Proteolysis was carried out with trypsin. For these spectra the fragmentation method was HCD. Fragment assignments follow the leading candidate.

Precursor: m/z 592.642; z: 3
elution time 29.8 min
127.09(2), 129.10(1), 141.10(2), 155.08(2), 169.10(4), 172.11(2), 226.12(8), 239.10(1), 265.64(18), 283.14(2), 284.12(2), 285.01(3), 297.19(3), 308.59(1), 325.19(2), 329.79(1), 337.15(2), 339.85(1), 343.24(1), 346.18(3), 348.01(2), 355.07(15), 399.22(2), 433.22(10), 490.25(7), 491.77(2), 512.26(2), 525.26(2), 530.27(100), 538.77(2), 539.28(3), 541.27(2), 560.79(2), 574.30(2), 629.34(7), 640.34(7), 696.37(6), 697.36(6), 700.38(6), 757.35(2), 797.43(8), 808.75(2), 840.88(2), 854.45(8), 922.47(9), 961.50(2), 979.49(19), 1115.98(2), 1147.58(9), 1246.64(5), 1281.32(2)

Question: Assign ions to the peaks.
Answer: 346.18 [y4]; 433.22 [y5 +S]; 530.27 [y6 +P]; 265.64 [y6²⁺]; 629.34 [y7 +V]; 700.38 [y8 +A]; 797.43 [y9 +P]; 399.22 [y9²⁺]; 854.45 [y10 +G]; 541.27 [b5]; 697.36 [b7 +VG]; 922.47 [b9 +PQ]; 979.49 [b10 +G]; 490.25 [b10²⁺]; 538.77 [b11²⁺ +P]; 1147.58 [b12 +A]; 574.30 [b12²⁺]; 1246.64 [b13 +V]; 512.26 [y6-H2O]; 169.10 [b2-NH3]; 127.09 [internal GP-CO]; 155.08 [internal GP]; 226.12 [internal PQ]; 283.14 [internal GPQ]; 284.12 [internal GPQ[+0.9840]]; 325.19 [internal GPAV]; 539.28 [b11²⁺ M+1]

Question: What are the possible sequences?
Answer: KGPQ[+0.9840]EVGPQGPAVPSGGGR (0.98)

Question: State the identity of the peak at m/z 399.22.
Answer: m/z 399.22 is identified as y9²⁺, representing the last 9 residues (PAVPSGGGR), charge 2+.

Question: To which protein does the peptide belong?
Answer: Chromosome transmission fidelity protein 18 homolog (CHTF18, Q8WVB6), residues 455 to 473.

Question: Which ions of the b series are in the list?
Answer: b5, b7, b9, b10, b11, b12 and b13.

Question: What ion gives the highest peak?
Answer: Peak at m/z 530.27, assigned y6: the last 6 residues (PSGGGR), charge 1+.